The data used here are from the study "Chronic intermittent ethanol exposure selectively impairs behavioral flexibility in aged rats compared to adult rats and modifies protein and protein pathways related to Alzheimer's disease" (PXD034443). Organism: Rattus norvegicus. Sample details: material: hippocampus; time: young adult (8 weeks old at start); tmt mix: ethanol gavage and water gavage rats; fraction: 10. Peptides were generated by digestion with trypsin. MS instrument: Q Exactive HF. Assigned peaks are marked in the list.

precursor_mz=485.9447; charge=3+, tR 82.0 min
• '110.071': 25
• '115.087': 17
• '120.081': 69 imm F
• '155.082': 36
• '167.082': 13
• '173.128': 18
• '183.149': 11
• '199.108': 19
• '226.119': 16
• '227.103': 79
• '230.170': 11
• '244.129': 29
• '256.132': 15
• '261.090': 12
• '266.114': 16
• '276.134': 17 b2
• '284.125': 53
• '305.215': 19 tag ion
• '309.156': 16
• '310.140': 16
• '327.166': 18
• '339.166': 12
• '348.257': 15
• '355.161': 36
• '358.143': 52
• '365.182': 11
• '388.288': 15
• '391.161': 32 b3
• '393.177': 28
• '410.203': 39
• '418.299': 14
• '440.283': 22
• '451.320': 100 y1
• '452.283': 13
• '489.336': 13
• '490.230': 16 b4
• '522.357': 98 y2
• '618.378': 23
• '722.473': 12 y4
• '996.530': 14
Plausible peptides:
1) FQDVLMSLAK(tmtpro) (very strong)
PTMs: a TMTpro tag on K10
Calculated monoisotopic mass: 1454.8128 Da
Species: Rattus norvegicus